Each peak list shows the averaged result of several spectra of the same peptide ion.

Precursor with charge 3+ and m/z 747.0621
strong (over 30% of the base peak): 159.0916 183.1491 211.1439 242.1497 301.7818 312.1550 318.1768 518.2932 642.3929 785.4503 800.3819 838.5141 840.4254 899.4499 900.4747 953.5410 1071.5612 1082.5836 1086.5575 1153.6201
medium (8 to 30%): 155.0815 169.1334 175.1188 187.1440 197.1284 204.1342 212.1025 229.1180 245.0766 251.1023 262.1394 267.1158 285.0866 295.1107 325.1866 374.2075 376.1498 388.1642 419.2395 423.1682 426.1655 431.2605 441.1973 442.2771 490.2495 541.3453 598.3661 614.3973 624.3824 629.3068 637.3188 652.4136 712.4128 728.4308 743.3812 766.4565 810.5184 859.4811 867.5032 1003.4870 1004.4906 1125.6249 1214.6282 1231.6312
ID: RLSLATPVDEAWDGPLSLNGK
Conf.: 99%
Modifications: none; Elemental formula: C99H159N27O32; Cleavages seen: 13 of 20; From protein: ATP phosphoribosyltransferase (hisG, P60757); Location: 105-125; Order taken from the database: R1-A5, P7-V8, P15-L16, G20-K21
Marked peaks: 155.0815 -> int GP, 159.0916 -> W immonium, 169.1334 -> int PV-CO, 183.1491 -> int PL-CO, 197.1284 -> int PV, 204.1342 -> y2, 211.1439 -> int PL, 245.0766 -> int DE, 312.1550 -> int PVD, 318.1768 -> y3, 431.2605 -> y4, 441.1973 -> int PVDE, 518.2932 -> y5, 541.3453 -> b5, 614.3973 -> a6, 624.3824 -> b6-H2O, 642.3929 -> b6, 728.4308 -> y7, 785.4503 -> y8, 810.5184 -> a8, 838.5141 -> b8, 900.4747 -> y9, 953.5410 -> b9, 1082.5836 -> b10, 1086.5575 -> y10, 1125.6249 -> a11, 1153.6201 -> b11

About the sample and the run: The sample derives from Escherichia coli. Precursors were fragmented using HCD.